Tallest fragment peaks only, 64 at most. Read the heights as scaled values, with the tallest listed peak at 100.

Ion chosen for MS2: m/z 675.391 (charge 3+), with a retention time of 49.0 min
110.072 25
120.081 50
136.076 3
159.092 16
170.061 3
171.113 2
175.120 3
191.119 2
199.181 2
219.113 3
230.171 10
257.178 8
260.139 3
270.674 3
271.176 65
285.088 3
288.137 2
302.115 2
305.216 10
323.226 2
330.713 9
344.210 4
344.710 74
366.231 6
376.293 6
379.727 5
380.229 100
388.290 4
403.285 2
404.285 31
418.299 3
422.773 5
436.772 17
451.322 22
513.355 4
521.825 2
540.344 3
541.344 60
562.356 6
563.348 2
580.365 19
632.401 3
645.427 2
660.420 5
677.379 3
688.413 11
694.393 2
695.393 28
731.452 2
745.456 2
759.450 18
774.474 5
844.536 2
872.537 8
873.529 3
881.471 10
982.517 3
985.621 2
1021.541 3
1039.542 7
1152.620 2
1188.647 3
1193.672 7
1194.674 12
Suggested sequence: [TMTpro]-VHFALLGTWDEK[TMTpro] - 99%
Elemental formula: C83[13C]14H148N18[15N]4O24 | Calculated monoisotopic mass: 2023.1388 Da | Matched intensity: 85% | Species: Mus musculus | Measured neutral mass: 2023.151 Da | Residues the ladder does not order: none
Marked peaks:
Imm-H 110.072
Imm-F 120.081
Imm-W 159.092
int(LG) 171.113
int(FA-CO) 191.119
int(FA) 219.113
int(TW-CO) 260.139
b2 2+ 271.176
int(TW) 288.137
int(WD) 302.115
intact tag 305.216
b3 2+ 344.710
a1 376.293
b4 2+ 380.229
b1 404.285
b5 2+ 436.772
y1 451.322
a2 513.355
b7 2+ 521.825
b2 541.344
y2-H2O 562.356
b8-H2O 2+ 563.348
y2 580.365
a3 660.420
y3-H2O 677.379
b3 688.413
y3 695.393
a4 731.452
b4 759.450
a5 844.536
b5 872.537
y4 881.471
y5 982.517
b6 985.621
y6-H2O 1021.541
y6 1039.542
y7 1152.620

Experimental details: Source organism: Mus musculus. Sample conditions: material: medial prefrontal cortex. The proteins underwent trypsin digestion. The measurements were made on Orbitrap Fusion Lumos.